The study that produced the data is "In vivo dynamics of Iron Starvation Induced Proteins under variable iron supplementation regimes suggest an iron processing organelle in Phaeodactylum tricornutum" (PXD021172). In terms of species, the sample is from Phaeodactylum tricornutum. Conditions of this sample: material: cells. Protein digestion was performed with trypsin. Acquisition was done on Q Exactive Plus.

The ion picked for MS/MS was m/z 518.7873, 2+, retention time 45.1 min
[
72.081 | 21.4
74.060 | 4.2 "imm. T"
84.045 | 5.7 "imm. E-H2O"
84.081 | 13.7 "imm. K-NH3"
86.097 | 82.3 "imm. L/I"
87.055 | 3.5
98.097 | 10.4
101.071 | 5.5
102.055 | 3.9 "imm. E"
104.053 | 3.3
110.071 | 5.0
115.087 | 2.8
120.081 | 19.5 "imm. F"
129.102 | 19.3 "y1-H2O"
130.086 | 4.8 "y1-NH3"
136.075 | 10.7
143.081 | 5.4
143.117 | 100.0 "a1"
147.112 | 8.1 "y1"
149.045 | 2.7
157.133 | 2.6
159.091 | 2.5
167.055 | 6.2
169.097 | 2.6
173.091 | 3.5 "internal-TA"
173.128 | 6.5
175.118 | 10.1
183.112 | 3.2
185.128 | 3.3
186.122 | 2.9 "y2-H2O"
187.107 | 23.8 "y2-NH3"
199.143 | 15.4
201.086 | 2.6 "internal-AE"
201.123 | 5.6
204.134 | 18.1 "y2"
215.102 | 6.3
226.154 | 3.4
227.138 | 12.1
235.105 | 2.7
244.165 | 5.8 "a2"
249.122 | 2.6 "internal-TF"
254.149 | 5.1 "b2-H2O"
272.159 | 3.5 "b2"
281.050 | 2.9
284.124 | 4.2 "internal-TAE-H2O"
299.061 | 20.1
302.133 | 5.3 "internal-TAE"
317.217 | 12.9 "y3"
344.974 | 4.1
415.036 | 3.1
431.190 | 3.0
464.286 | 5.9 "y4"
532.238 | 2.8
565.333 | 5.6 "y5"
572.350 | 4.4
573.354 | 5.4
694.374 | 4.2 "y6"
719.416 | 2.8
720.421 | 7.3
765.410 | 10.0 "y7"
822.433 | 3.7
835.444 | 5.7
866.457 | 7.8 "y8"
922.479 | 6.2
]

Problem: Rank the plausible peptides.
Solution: (cam)-LTAETFLGK
Certainty: high

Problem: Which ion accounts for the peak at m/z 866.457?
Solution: The signal at m/z 866.457 is annotated y8: the last 8 residues (TAETFLGK), charge 1+.